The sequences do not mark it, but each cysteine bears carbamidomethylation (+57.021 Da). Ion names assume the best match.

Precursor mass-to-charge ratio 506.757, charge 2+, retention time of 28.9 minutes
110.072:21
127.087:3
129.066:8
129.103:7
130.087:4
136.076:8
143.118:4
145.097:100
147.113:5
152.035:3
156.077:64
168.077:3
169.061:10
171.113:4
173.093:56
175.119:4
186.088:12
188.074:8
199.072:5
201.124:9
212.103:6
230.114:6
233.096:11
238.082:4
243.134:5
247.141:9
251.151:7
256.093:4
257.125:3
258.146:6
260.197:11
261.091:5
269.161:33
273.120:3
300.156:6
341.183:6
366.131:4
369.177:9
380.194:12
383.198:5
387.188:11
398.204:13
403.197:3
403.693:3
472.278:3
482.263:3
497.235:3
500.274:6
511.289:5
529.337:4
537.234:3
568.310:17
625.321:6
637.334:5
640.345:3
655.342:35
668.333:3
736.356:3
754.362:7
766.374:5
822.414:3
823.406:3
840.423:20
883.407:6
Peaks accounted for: [(156.08, "y1"), (269.16, "y2"), (398.20, "y3"), (511.29, "y4"), (568.31, "y5"), (655.34, "y6"), (840.42, "y8"), (173.09, "b2"), (230.11, "b3"), (251.15, "y2-H2O"), (380.19, "y3-H2O"), (637.33, "y6-H2O"), (766.37, "y7-NH3"), (383.20, "y7-H2O^2"), (822.41, "y8-H2O"), (212.10, "b3-H2O"), (145.10, "a2"), (129.07, "internal-AG"), (143.12, "internal-GL-CO"), (171.11, "internal-GL"), (186.09, "internal-GQ"), (243.13, "internal-LE"), (257.13, "internal-AGQ"), (258.15, "internal-SGL"), (273.12, "internal-GQS"), (300.16, "internal-GLE"), (387.19, "internal-SGLE"), (110.07, "imm(H)")]
First choice: TAGQSGLELH (prob. 99%)
Chemical formula: C42H69N13O16
Intensity explained: 71%
Backbone bonds with an ion: 8 of 9
Protein match: Zinc finger and SCAN domain-containing protein 20 (ZSCAN20, P17040)
Order not fixed by the main ion series: T1-A2

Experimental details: Source species: Homo sapiens. Precursor fragmentation: HCD.